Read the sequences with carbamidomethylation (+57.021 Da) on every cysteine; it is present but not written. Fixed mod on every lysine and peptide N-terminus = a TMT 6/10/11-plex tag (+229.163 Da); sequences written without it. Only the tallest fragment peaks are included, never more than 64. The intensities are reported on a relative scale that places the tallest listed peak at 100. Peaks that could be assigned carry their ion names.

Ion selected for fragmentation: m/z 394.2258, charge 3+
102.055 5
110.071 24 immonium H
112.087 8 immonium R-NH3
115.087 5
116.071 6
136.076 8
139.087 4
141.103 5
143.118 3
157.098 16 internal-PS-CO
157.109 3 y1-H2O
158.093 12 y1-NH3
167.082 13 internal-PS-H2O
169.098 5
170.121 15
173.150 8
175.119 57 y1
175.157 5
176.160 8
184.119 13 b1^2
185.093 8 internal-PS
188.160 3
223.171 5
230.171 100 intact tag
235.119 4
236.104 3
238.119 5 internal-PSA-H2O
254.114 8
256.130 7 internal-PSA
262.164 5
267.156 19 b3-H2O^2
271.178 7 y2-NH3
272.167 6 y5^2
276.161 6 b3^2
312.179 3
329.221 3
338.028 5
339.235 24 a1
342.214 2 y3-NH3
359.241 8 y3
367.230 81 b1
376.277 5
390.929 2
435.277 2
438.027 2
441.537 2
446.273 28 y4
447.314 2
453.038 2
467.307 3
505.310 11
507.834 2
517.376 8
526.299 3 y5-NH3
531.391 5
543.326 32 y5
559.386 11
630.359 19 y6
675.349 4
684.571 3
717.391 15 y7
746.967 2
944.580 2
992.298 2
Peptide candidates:
1) HPSSPSALR, 0.99
Modifications: only the fixed ones; Precursor error: -0.6 ppm; Share of listed intensity explained: 74%; Bonds covered: 7 of 8; Source protein: Vinexin (SORBS3, O60504); Protein positions: 542-550; Protein's organism: Homo sapiens; Neutral mass: 1179.656 Da; Residues the ladder does not order: A7-L8

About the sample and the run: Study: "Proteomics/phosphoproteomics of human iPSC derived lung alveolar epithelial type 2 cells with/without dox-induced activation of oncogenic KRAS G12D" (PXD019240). Sampled organism(s): Homo sapiens. Recorded for this sample: strain: iPSC line with NKX2-1 GFP and SFTPC tdTomato reporters; material: iPSC-derived alveolar epithelial type 2 cells; genotype: doxycycline-inducible KRAS G12D in AAVS1; extract: whole proteome; tmt mix: doxycycline vs vehicle. The proteins were cleaved with trypsin. The instrument was Q Exactive HF-X. These are deconvoluted peaks, so an ion of higher charge, the precursor included, can appear at its 1+ m/z.